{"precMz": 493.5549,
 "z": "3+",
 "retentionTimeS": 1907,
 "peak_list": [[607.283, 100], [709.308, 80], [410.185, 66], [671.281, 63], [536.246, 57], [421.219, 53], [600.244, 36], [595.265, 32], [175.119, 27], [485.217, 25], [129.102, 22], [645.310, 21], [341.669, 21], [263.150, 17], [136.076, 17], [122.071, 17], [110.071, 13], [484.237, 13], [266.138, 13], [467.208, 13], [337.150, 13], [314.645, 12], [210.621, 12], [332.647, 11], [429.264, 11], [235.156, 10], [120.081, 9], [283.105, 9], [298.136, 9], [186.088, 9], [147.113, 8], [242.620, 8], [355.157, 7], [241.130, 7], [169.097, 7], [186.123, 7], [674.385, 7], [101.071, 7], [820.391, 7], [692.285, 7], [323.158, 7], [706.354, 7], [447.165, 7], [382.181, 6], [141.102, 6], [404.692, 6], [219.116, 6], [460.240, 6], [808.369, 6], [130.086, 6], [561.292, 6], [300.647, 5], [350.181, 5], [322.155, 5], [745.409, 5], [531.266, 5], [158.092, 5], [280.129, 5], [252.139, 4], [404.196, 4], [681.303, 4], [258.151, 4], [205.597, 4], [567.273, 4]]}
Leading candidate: [+27.9949]-HIMGQNVADYM[+15.9949]R (prob. 0.80)
Neutral mass: 1477.643 Da
Annotation: 101.071: Q immonium, 110.071: H immonium, 136.076: Y immonium, 158.092: y1-NH3, 175.119: y1, 186.088: int. GQ, 205.597: b3^2, 298.136: b5^2, 322.155: y2, 355.157: b6^2, 404.692: b7^2, 410.185: b3, 421.219: y3-CH4SO, 467.208: b4, 485.217: y3, 536.246: y4-CH4SO, 567.273: a5, 595.265: b5, 600.244: y4, 607.283: y5-CH4SO, 671.281: y5, 692.285: b6-NH3, 706.354: y6-CH4SO, 709.308: b6, 808.369: b7, 820.391: y7-CH4SO

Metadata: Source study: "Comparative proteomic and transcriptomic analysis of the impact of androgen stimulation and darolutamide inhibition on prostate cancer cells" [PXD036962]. The material is from Homo sapiens. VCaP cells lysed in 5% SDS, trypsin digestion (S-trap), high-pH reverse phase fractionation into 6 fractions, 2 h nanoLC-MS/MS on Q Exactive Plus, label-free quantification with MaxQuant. Sample conditions: strain: VCaP; material: prostate cancer cell line. enzyme=trypsin. Fragment spectra were generated by HCD and measured on Q Exactive Plus.